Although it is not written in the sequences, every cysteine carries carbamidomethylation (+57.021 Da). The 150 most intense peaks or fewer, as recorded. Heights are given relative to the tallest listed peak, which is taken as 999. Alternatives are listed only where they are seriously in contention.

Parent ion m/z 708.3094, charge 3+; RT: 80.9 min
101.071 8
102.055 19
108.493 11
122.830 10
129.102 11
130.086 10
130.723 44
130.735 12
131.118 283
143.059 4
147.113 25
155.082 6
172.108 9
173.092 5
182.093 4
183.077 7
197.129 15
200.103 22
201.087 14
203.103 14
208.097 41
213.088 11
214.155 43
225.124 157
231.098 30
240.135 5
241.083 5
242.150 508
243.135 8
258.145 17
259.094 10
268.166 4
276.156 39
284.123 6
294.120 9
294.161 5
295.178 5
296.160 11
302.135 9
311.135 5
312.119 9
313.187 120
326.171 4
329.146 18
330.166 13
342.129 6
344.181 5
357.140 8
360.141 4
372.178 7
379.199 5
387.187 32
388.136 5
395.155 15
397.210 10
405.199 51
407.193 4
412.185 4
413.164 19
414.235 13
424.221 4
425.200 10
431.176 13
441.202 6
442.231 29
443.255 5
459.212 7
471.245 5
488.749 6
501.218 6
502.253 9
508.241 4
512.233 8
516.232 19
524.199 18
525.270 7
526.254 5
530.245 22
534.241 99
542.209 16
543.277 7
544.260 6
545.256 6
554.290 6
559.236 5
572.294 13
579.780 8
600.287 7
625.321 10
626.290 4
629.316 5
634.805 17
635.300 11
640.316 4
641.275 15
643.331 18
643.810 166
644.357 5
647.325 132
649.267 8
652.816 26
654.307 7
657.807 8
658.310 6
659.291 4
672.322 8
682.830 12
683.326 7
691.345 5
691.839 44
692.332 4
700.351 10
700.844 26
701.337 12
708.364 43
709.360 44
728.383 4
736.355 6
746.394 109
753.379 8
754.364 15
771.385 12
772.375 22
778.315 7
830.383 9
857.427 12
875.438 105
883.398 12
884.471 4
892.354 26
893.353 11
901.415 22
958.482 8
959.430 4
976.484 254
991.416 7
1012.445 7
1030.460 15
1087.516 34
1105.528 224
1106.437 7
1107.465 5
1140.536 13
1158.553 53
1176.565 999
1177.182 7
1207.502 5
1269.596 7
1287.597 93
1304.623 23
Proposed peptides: {"TEINSLEETDVNEDEEEK": "90%"}
PTMs: none | Elemental formula: C85H135N21O42 | Theoretical neutral mass: 2121.9073 Da | Mass error: -0.5 ppm | Bond coverage: 12 of 17 | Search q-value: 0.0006 | Protein: Focadhesin (FOCAD, A0A8V0YGL2) | Order not shown by the fragments: T1-E2, N4-S5, L6-E8, T9-D10
Ion assignments: 534.241 (y4+); 405.199 (y3+); 276.156 (y2+); 387.187 (y3-H2O+); 231.098 (b2+); 892.354 (y7+); 147.113 (y1+); 516.232 (y4-H2O+); 102.055 (E immonium); 258.145 (y2-H2O+); 203.103 (y3++); 129.102 (y1-H2O+); 893.353 (y7+ isotope); 213.088 (b2-H2O+); 130.086 (y1-NH3+); 649.267 (y5+); 991.416 (y8+); 778.315 (y6+); 441.202 (b4-NH3+); 545.256 (b5+); 344.181 (b3+); 1207.502 (y10+); 326.171 (b3-H2O+)

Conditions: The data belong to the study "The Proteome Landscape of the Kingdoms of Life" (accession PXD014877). For digestion, trypsin was used. Fragmentation: HCD; instrument: Q Exactive.